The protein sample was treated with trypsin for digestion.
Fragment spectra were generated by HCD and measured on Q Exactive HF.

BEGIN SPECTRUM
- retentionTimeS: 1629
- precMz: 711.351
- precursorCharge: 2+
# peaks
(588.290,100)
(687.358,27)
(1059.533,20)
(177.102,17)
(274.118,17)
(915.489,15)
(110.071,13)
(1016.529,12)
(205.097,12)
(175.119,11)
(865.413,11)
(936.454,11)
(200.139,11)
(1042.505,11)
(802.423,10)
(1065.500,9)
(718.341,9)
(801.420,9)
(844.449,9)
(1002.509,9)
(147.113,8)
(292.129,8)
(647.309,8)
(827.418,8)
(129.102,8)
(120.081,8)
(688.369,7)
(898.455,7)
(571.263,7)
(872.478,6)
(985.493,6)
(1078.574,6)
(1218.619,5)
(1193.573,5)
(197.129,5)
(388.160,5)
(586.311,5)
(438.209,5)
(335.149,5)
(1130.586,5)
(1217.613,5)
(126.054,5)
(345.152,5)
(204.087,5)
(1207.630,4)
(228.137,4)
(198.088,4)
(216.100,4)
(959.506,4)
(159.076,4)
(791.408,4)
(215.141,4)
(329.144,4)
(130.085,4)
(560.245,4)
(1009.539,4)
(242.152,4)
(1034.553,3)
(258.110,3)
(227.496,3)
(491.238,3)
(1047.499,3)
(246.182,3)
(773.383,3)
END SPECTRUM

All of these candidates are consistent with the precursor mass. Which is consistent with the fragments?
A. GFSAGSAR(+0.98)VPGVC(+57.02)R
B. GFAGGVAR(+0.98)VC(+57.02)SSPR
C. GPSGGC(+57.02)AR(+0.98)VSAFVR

Choose A, GFSAGSAR(+0.98)VPGVC(+57.02)R. Looking at matched b and y ions, we get 13 for A, 3 for B and 1 for C.

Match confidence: 90%
Annotated peaks:
120.081  imm F
159.076  internal SA
175.119  y1
177.102  a2
197.129  internal VP
205.097  b2
274.118  b3-H2O
292.129  b3
335.149  y2
345.152  b4-H2O
491.238  y4
560.245  b7-H2O
571.263  y5-NH3
588.290  y5
687.358  y6
827.418  y7-NH3
844.449  y7
898.455  y8-NH3
915.489  y8
985.493  y9-NH3
1002.509  y9
1042.505  y10-NH3
1059.533  y10
1130.586  y11
1217.613  y12
1218.619  y12 iso1